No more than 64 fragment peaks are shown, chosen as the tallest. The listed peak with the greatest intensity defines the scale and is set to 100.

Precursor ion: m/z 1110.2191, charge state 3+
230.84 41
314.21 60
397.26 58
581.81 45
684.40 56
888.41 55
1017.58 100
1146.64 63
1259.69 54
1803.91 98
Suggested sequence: SIIFASWSAGDFGSVGATEWLEGYLSSLHLK
Posterior probability: 60%
Precursor neutral mass: 3327.635 Da
Explained peaks: 397.26 is y3+ +HLK, 684.40 is y6+ +SSL, 1017.58 is y9+ +GYL, 1146.64 is y10+ +E, 1259.69 is y11+ +L, 1803.91 is y16+, 314.21 is b3+ +SII

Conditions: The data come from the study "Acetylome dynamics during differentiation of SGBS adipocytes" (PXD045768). Taxon: Homo sapiens. Recorded for this sample: strain: SGBS; material: differentiating adipocytes (cells); treatment: adipogenic differentiation; extract: acetyl-lysine immunoaffinity enriched peptides. Enzymatic digestion was performed using trypsin. What were the spectra measured on? Q Exactive HF.